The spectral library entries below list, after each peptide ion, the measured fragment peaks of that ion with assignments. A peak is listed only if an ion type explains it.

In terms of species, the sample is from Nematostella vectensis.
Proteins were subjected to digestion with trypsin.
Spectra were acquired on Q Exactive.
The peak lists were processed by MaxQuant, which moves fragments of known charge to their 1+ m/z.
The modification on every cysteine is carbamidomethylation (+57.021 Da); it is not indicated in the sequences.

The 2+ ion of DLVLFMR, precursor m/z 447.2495
[
72.0815 (34) Imm-V
86.0970 (29) Imm-L/I
88.0398 (2) a1
120.0807 (7) Imm-F
158.0917 (2) y1-NH3
175.1195 (15) y1
185.1648 (11) internal LV-CO
201.1234 (100) a2
213.1601 (3) internal LV
229.1182 (56) b2
289.1316 (4) y2-NH3
306.1605 (3) y2
328.1860 (10) b3
436.2009 (3) y3-NH3
453.2259 (29) y3
566.3115 (56) y4
665.3797 (46) y5
]
Estimated probability: 95%

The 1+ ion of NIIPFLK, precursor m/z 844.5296
[
129.1022 (2) y1-H2O
147.1128 (1) y1
200.1392 (9) a2
228.1342 (22) b2
242.1864 (2) y2-H2O
245.1306 (22) internal PF
260.1968 (7) y2
341.2185 (10) b3
358.2126 (13) internal IPF
407.2655 (1) y3
438.2708 (1) b4
486.3064 (3) y4-H2O
504.3181 (100) y4
585.3392 (4) b5
617.4016 (7) y5
698.4284 (3) b6
827.5052 (5) parent-NH3
]
Estimated probability: 98%

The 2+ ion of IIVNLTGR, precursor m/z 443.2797
[
72.0814 (10) Imm-V
86.0969 (100) Imm-L/I
175.1190 (3) y1
199.1803 (56) a2
214.1181 (3) internal VN
227.1750 (25) b2
232.1394 (2) y2
333.1883 (6) y3
446.2723 (5) y4
543.2903 (1) y5-NH3
560.3146 (20) y5
659.3827 (44) y6
772.4705 (7) y7
]
Estimated probability: 99%

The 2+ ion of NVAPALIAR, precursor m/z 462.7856
[
70.0658 (42) Imm-P
72.0814 (31) Imm-V
86.0969 (56) Imm-L/I
87.0558 (5) a1
141.1021 (16) internal AP-CO
169.0972 (24) internal AP
175.1190 (12) y1
186.1237 (96) a2
197.0919 (7) b2-NH3
214.1184 (60) b2
268.1288 (8) b3-NH3
282.1808 (6) internal PAL
285.1553 (18) b3
359.2406 (5) y3
472.3284 (6) y4
543.3602 (9) y5
640.4133 (100) y6
711.4502 (52) y7
]
Estimated probability: 99%